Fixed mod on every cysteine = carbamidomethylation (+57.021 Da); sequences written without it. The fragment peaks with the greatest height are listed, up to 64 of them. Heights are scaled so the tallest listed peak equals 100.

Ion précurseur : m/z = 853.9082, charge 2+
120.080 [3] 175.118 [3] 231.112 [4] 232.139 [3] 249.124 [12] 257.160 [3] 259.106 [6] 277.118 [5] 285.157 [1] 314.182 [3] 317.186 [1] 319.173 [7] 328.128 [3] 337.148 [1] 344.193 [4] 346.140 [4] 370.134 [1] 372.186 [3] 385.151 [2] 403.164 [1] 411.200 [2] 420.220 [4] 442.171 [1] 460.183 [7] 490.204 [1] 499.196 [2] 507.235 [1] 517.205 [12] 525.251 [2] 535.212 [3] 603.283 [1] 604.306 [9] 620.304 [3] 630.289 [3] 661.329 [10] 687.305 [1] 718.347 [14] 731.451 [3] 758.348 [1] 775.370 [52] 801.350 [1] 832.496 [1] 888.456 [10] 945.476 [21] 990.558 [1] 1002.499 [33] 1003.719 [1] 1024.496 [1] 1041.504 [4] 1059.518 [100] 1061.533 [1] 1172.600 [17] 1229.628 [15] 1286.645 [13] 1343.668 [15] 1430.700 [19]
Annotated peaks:
175.118  y1 +R
232.139  y2 +G
319.173  y3 +S
420.220  y4 +T
604.306  y6 +PS
661.329  y7 +G
718.347  y8 +G
775.370  y9 +G
888.456  y10 +L
945.476  y11 +G
1002.499  y12 +G
1059.518  y13 +G
1172.600  y14 +L
1229.628  y15 +G
1286.645  y16 +G
1343.668  y17 +G
1430.700  y18 +S
277.118  b2 +EF
535.212  b6
758.348  y9-17
1041.504  y13-18
259.106  b2-18
346.140  b3-18
403.164  b4-18
460.183  b5-18
517.205  b6-18
630.289  b7-18
687.305  b8-18
801.350  b10-18
249.124  a2
285.157  internal-GGGL
120.080  F immonium
First choice: EFSGGGLGGGLGGGPSTSGR
Estimated probability: 99%
Molecular formula: C70H111N23O27 | Theoretical neutral mass: 1705.8020 Da | Error: -0.1 ppm | Matched intensity: 90% | From protein: NKAP family protein CG6066 (LOC113501028, A0A7E5WCC0) | Protein positions: 109-128 | Taxon: Trichoplusia ni | Order taken from the database: E1-F2, P15-S16

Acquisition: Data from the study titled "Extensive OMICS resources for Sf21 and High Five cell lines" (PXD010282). Species listed for the study: Spodoptera frugiperda and Trichoplusia ni. The sample: strain: High Five; material: cells; extract: tryptic peptides, high pH reversed-phase prefractionated; method: MaxQuant Andromeda peak list, HCD FTMS. Enzymatic digestion was performed using trypsin. These are deconvoluted peaks, so an ion of higher charge, the precursor included, can appear at its 1+ m/z.